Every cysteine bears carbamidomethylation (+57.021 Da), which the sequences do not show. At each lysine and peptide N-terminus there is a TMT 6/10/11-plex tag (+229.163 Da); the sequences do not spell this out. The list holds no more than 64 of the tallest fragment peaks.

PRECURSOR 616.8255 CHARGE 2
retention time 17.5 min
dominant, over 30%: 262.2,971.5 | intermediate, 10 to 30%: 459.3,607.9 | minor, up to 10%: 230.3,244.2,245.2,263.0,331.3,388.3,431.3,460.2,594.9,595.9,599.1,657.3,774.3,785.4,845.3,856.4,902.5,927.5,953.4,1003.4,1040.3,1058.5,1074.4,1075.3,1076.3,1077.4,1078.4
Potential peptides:
  TGAPTQADSR (firm)
Mods: only the fixed ones | Formula: C47[13C]4H86N15[15N]O19 | Monoisotopic mass: 1231.6360 Da | Precursor mass error: +0.4 ppm | Explained intensity: 84% | Backbone bonds with an ion: 8 of 9 | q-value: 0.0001 | Taxon: Mus musculus | Measured neutral mass: 1231.636 Da | Stretches of unproven order: P4-T5
Fragment ions: 262.2 -> y2, 774.3 -> y7, 902.5 -> y9, 331.3 -> b1, 388.3 -> b2, 459.3 -> b3, 657.3 -> b5, 785.4 -> b6, 856.4 -> b7, 971.5 -> b8, 1058.5 -> b9, 245.2 -> y2-NH3, 953.4 -> b8-H2O, 607.9 -> precursor-H2O++, 460.2 -> b3 isotope

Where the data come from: This sample is of Mus musculus origin. Proteins were digested with trypsin. The experiment used CID for fragmentation. The fragment scans are low resolution (about ±0.5 m/z).